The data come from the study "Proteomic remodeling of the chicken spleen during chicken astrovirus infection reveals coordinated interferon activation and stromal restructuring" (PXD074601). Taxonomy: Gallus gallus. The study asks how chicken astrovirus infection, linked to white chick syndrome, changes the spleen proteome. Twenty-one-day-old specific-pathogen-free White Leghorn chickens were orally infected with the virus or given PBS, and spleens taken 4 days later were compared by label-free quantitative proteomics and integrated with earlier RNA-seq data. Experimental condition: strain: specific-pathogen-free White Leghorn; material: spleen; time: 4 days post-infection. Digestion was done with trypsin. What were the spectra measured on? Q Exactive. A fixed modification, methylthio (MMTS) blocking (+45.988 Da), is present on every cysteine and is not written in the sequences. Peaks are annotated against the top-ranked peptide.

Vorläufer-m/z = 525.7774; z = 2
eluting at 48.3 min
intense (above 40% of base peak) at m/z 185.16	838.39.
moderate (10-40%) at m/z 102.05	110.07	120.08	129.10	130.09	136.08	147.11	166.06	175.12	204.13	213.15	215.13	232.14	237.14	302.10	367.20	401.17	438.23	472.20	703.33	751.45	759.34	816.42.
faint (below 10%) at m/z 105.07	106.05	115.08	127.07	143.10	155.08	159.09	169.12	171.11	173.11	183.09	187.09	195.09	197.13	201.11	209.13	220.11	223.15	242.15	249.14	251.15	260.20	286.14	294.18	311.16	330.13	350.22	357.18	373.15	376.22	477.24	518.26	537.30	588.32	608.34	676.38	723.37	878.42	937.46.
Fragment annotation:
m/z 147.11: y1
m/z 204.13: y2
m/z 367.20: y3
m/z 438.23: y4
m/z 537.30: y5
m/z 608.34: y6
m/z 723.37: y7
m/z 838.39: y8
m/z 937.46: y9
m/z 130.09: y1-NH3
m/z 185.16: a2
m/z 242.15: int(AVA)
m/z 286.14: int(DAV)
m/z 302.10: int(DDA)
m/z 330.13: int(VDD)
m/z 357.18: int(DAVA)
m/z 401.17: int(VDDA)
m/z 136.08: immonium Y
Call: LVDDAVAYGK [0.99]
Chemical formula: C47H75N11O16
Monoisotopic mass: 1049.5393 Da
Mass error: +0.9 ppm
Intensity explained: 46%
Backbone bonds with an ion: 9 of 9
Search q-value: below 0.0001
Measured neutral mass: 1049.540 Da
Order not shown by the fragments: none